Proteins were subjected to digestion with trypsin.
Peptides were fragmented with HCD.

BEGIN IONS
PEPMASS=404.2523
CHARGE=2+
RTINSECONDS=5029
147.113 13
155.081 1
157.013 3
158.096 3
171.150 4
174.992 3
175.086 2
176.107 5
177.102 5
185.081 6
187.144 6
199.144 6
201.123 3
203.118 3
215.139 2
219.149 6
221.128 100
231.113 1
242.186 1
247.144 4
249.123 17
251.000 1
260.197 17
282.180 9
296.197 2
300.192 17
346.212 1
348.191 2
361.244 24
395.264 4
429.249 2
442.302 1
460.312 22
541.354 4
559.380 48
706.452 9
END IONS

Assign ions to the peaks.
147.11,y1
171.15,internal VV-CO
187.14,internal TL-CO
199.14,internal VV
201.12,internal VT
215.14,internal TL
219.15,internal FV-CO
221.13,a2
231.11,b2-H2O
242.19,y2-H2O
247.14,internal FV
249.12,b2
260.20,y2
282.18,internal VVT-H2O
300.19,internal VVT
346.21,internal FVV
348.19,b3
361.24,y3
429.25,b4-H2O
442.30,y4-H2O
460.31,y4
559.38,y5
706.45,y6

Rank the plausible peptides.
TFVVTLK (0.99)